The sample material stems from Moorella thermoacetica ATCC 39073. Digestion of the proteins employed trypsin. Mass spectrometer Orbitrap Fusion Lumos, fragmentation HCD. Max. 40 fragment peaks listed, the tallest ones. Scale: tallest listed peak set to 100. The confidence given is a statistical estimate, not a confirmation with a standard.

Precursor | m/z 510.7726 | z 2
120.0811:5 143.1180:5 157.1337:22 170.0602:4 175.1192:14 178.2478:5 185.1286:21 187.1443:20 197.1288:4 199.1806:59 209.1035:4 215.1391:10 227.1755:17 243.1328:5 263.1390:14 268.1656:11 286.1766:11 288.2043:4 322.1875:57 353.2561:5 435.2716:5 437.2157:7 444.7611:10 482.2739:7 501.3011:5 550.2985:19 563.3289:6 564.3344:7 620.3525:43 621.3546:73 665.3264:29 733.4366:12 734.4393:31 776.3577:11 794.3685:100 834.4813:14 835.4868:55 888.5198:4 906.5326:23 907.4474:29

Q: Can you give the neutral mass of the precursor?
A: By the relation M = (m/z − 1.00728) × 2, M is 1019.531 Da.

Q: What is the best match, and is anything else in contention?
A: LLEDLDFR
Reliability: very strong

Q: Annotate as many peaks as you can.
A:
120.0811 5 imm. F
143.1180 5 n/a
157.1337 22 n/a
170.0602 4 n/a
175.1192 14 y1
178.2478 5 n/a
185.1286 21 n/a
187.1443 20 n/a
197.1288 4 n/a
199.1806 59 a2
209.1035 4 n/a
215.1391 10 internal-LE-CO
227.1755 17 b2
243.1328 5 internal-LE
263.1390 14 n/a
268.1656 11 n/a
286.1766 11 n/a
288.2043 4 n/a
322.1875 57 y2
353.2561 5 n/a
435.2716 5 n/a
437.2157 7 y3
444.7611 10 n/a
482.2739 7 n/a
501.3011 5 n/a
550.2985 19 y4
563.3289 6 n/a
564.3344 7 n/a
620.3525 43 n/a
621.3546 73 n/a
665.3264 29 y5
733.4366 12 n/a
734.4393 31 n/a
776.3577 11 y6-H2O
794.3685 100 y6
834.4813 14 n/a
835.4868 55 n/a
888.5198 4 n/a
906.5326 23 n/a
907.4474 29 y7
Another precursor seems to contribute: LATLGQFLR, charge 2, m/z 509.80; its peaks: b2 185.1286, b3 286.1766, y2 288.2043, y3 435.2716, y4 563.3289, y5 620.3525, y6 733.4366, y7 834.4813